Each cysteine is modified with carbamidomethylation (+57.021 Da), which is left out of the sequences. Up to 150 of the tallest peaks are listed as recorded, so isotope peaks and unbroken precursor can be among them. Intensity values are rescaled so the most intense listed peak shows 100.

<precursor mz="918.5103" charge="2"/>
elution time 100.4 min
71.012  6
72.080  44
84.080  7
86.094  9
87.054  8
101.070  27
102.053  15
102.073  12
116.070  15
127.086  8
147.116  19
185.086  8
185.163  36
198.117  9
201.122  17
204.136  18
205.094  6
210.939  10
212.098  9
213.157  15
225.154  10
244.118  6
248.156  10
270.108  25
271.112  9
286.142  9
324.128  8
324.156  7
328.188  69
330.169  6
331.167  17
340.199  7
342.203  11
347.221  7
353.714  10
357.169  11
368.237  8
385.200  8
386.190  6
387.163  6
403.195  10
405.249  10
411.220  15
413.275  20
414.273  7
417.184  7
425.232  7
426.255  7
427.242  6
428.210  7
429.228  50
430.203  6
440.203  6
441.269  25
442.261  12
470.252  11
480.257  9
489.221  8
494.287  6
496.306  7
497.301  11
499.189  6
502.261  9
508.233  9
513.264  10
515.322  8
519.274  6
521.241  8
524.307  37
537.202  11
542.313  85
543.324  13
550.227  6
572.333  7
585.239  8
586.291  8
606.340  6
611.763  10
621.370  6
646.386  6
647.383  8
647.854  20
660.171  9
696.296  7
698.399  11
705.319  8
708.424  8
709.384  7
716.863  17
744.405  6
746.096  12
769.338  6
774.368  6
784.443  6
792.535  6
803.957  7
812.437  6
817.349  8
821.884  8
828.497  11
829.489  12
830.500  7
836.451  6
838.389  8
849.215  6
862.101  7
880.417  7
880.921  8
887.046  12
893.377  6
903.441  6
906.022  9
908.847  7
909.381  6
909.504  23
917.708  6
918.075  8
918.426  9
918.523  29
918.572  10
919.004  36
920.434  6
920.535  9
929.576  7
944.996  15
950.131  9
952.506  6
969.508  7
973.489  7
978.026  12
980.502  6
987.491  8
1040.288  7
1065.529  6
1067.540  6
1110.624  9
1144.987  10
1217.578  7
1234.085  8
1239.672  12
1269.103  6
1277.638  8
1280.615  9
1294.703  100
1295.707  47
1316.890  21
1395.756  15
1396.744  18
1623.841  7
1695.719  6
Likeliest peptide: VIDITPSPSAFLTFVTK, 90%
Modifications: none
Chemical formula: C87H138N18O25
Precursor error: -1.1 ppm
Matched intensity: 34%
Backbone bonds with an ion: 9 of 16
Protein: Putative quinone-oxidoreductase-like protein (L484_015814, W9RLQ1)
Residues: 253-269
Stretches of unproven order: V1-I2, P6-S7, P8-F11, L12-T13, T16-K17
Marked peaks:
  1294.703 y12+
  542.313 b5+
  328.188 b3+
  1295.707 y12+ isotope
  72.080 imm(V)
  524.307 b5-H2O+
  185.163 a2+
  441.269 b4+
  909.504 prec-H2O++
  647.854 y12++
  413.275 a4+
  1395.756 y13+
  213.157 b2+
  342.203 internal-IDI
  248.156 y2+
  403.195 internal-PSAF
  1110.624 y10+
  86.094 imm(L/I)
  708.424 y6+
  84.080 imm(K-NH3)
  347.221 y3+
  1623.841 y15+
  812.437 y15++
  494.287 y4+
  621.370 b6-H2O+

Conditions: Source species: Morus alba. Conditions of this sample: material: suspension culture cells; extract: total protein, phenol extraction, tryptic digest. Digestion was done with trypsin. Spectra from 6550 iFunnel Q-TOF LC/MS, fragmentation method CID.